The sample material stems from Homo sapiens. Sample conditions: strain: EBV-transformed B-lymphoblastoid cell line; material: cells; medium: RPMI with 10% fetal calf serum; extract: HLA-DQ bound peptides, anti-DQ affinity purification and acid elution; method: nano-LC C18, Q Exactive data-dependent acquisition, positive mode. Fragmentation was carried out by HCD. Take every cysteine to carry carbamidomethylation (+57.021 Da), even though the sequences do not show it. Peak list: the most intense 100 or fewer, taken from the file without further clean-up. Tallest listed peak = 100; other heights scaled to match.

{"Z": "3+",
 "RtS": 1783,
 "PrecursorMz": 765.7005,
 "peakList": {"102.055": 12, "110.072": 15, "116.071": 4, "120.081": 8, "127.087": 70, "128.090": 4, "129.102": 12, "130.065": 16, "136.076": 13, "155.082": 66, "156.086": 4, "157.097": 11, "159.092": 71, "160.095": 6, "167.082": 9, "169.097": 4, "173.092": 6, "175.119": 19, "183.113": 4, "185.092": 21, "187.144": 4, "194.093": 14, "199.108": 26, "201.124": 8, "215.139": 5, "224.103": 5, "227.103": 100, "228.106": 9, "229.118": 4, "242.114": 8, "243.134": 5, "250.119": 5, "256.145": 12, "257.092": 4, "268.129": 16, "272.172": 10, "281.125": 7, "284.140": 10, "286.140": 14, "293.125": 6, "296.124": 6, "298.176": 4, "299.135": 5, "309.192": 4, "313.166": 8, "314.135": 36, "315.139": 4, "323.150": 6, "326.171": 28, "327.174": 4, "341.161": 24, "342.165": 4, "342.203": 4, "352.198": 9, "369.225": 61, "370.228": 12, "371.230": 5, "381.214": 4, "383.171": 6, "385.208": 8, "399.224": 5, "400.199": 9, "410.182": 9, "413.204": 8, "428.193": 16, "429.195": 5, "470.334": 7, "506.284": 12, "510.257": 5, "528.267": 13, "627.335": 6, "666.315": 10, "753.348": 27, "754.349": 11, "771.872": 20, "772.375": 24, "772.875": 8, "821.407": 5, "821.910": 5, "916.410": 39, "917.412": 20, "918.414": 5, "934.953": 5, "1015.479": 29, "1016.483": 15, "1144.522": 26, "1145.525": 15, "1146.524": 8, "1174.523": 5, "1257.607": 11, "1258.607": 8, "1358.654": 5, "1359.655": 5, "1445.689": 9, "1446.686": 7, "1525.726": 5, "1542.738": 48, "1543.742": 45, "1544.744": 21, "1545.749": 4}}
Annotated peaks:
immonium E: 102.055
immonium H: 110.072
a2: 127.087
a2+i: 128.090
immonium Y: 136.076
b2: 155.082
b2+i: 156.086
int. SP-28: 157.097
immonium W: 159.092
immonium W+i: 160.095
int. SP-18: 167.082
y1: 175.119
int. SP: 185.092
int. TL-28: 187.144
int. PE-28: 199.108
int. EV-28: 201.124
int. TL: 215.139
int. PE: 227.103
int. PE+i: 228.106
int. EV: 229.118
int. LE: 243.134
int. PW-28: 256.145
int. PST-18: 268.129
y2: 272.172
int. PW: 284.140
int. PST: 286.140
int. SPE-18: 296.124
a3: 313.166
int. SPE: 314.135
int. SPE+i: 315.139
b3-18: 323.150
int. PEV: 326.171
int. PEV+i: 327.174
b3: 341.161
b3+i: 342.165
int. LEV: 342.203
y3-17: 352.198
y3: 369.225
y3+i: 370.228
y3+2i: 371.230
int. VPST: 385.208
int. PSTL: 399.224
a4: 400.199
b4-18: 410.182
int. SPEV: 413.204
b4: 428.193
b4+i: 429.195
y4: 506.284
int. PEVPS: 510.257
int. PSTLE: 528.267
int. PSTLEV: 627.335
y5: 666.315
y13^2: 771.872
y13^2+i: 772.375
y13^2+2i: 772.875
y14^2: 821.407
y14^2+i: 821.910
y7: 916.410
y7+i: 917.412
y7+2i: 918.414
y8: 1015.479
y8+i: 1016.483
y9: 1144.522
y9+i: 1145.525
y9+2i: 1146.524
y10: 1257.607
y10+i: 1258.607
y11: 1358.654
y11+i: 1359.655
y12: 1445.689
y12+i: 1446.686
b14: 1542.738
b14+i: 1543.742
b14+2i: 1544.744
b14+3i: 1545.749
Possible identities:
1) GPWSPEVPSTLEVYSCHPPR [99%]
PTMs: only the fixed ones
Elemental formula: C103H151N27O31S
Theoretical neutral mass: 2294.0790 Da
Precursor error: +0.3 ppm
Explained intensity: 87%
Organism: Homo sapiens
Observed mass: 2294.080 Da